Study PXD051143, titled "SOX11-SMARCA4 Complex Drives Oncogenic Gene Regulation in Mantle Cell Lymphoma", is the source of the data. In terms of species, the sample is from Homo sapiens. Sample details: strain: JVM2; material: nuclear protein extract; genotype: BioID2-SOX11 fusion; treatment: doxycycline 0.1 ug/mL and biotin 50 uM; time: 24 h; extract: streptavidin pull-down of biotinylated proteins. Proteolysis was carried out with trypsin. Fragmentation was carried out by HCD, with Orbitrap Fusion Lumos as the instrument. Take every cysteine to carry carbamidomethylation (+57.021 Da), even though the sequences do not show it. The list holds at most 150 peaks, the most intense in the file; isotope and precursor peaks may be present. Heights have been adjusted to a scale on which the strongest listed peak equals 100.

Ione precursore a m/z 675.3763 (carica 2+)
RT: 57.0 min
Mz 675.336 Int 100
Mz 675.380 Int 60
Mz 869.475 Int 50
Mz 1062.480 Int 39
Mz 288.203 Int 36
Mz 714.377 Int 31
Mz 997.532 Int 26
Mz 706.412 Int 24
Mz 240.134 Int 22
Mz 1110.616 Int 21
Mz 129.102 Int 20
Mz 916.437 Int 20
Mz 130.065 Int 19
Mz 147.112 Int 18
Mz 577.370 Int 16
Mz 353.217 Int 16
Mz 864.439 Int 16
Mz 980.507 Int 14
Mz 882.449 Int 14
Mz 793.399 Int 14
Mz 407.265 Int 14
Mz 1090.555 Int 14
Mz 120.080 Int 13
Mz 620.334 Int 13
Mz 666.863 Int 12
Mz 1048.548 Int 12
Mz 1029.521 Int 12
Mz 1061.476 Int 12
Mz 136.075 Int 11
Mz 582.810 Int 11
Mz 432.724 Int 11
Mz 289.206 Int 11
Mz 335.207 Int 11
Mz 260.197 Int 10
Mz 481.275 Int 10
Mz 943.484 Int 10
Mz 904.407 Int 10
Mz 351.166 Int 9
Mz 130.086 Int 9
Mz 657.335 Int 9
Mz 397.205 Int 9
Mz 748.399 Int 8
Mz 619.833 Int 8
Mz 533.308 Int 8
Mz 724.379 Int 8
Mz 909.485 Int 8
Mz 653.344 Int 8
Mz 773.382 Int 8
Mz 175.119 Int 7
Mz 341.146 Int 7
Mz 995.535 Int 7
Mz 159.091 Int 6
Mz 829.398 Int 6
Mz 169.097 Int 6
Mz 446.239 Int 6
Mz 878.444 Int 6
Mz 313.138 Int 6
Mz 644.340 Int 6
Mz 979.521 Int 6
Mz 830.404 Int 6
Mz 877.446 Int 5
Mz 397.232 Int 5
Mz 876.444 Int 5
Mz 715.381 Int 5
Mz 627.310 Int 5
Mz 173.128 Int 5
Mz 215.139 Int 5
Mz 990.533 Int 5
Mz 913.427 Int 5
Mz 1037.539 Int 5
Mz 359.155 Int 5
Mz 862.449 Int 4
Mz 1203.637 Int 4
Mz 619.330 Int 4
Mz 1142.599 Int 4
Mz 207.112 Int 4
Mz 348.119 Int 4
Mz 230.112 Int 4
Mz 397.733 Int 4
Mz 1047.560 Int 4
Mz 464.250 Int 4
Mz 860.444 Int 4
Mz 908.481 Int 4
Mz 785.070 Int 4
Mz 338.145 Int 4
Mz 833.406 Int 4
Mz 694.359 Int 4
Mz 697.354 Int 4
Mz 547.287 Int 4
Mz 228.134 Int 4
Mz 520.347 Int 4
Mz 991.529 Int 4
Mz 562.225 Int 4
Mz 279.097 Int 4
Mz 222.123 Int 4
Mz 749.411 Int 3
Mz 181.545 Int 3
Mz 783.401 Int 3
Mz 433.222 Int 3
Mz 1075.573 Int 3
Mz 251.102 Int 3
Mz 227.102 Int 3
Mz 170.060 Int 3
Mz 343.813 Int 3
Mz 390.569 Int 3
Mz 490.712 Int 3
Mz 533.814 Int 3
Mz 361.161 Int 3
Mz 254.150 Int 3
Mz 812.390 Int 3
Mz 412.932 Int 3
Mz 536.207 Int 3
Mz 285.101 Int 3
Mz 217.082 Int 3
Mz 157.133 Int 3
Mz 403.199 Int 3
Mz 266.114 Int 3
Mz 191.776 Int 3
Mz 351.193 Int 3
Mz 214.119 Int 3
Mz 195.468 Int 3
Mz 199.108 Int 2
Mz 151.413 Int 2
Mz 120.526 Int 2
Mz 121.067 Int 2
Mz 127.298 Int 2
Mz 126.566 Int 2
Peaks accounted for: y1+ at 147.11, y2+ at 260.20, y3+ at 407.27, y4+ at 520.35, y5+ at 577.37, y6+ at 706.41, y7+ at 869.48, y8+ at 997.53, y9+ at 1110.62, b2+ at 240.13, b3+ at 353.22, b4+ at 481.28, b5+ at 644.34, b6+ at 773.38, b8+ at 943.48, b9+ at 1090.56, b10+ at 1203.64, y1-H2O+ at 129.10, y1-NH3+ at 130.09, y8-H2O+ at 979.52, y8-NH3+ at 980.51, b2-H2O+ at 222.12, b3-H2O+ at 335.21, b4-NH3+ at 464.25, b5-NH3+ at 627.31, b7-H2O+ at 812.39, precursor-NH3++ at 666.86, precursor++ at 675.38, KLQY internal at 533.31, F immonium at 120.08, Y immonium at 136.08
Interpretation: [-17.0265]-QKLQYEGIFIK (confidence 99%)
Modified residues: cyclisation to pyroglutamate on the N-terminus; Molecular formula: C65H100N14O17; Precursor error: -0.8 ppm; Bond coverage: 9 of 10; Protein: Splicing factor 3A subunit 1 (SF3A1, Q15459); Species: Homo sapiens; Measured neutral mass: 1348.738 Da; Order not fixed by the main ion series: Q1-K2